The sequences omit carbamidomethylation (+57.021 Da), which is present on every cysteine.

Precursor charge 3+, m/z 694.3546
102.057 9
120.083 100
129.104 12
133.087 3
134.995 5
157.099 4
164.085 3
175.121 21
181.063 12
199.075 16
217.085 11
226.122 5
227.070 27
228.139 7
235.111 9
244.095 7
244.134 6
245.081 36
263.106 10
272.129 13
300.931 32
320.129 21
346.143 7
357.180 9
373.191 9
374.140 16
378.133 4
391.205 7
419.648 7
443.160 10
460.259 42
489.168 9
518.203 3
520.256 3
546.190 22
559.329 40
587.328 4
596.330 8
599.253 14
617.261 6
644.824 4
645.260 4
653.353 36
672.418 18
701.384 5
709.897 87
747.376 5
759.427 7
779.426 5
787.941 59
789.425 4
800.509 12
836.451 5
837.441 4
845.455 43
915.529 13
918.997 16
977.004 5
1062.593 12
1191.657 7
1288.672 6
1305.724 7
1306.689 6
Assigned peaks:
y1 175.121
y4 460.259
y5 559.329
y6 672.418
y7 800.509
y8 915.529
y10 1191.657
y10 2+ 596.330
y11 2+ 653.353
y12 2+ 709.897
y13 2+ 759.427
y14 2+ 787.941
y15 2+ 845.455
y16 2+ 918.997
b2 245.081
y10-H2O 2+ 587.328
y11-NH3 1288.672
y12-NH3 2+ 701.384
y14-NH3 2+ 779.426
y15-H2O 2+ 836.451
b2-H2O 227.070
b3-H2O 374.140
b4-H2O 489.168
b5-H2O 546.190
b6-H2O 645.260
a1 102.057
a2 217.085
internal GV-CO 129.104
internal GV 157.099
internal LN 228.139
internal DF-CO 235.111
internal NE 244.095
internal DK 244.134
internal DF 263.106
internal DGV 272.129
internal FDG 320.129
internal LNE 357.180
internal DFD 378.133
internal FDK 391.205
Imm-F 120.083
Putative peptide: EDFDGVLNEFDKIVGLDR (prob. 99%)
Chemical formula: C92H141N23O32
Precursor error: +14.7 ppm
Matched intensity: 81%
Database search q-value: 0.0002
Source protein: Probable endonuclease 4 (nfo, A0A1D2KD27)
Residues: 192-209
Taxon: Brochothrix thermosphacta
Measured neutral mass: 2080.042 Da
Residues whose order the peaks leave open: E1-D2, E9-F10, G15-D17

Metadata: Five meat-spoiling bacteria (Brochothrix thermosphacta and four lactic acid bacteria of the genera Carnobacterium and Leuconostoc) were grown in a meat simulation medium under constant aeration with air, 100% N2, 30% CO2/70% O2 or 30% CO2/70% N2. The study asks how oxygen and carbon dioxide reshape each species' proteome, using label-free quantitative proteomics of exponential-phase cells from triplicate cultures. Sample conditions: material: bacterial cells; medium: meat simulation medium; time: exponential growth phase. Proteins were subjected to digestion with trypsin. MS instrument: Q Exactive HF-X | fragmentation: HCD.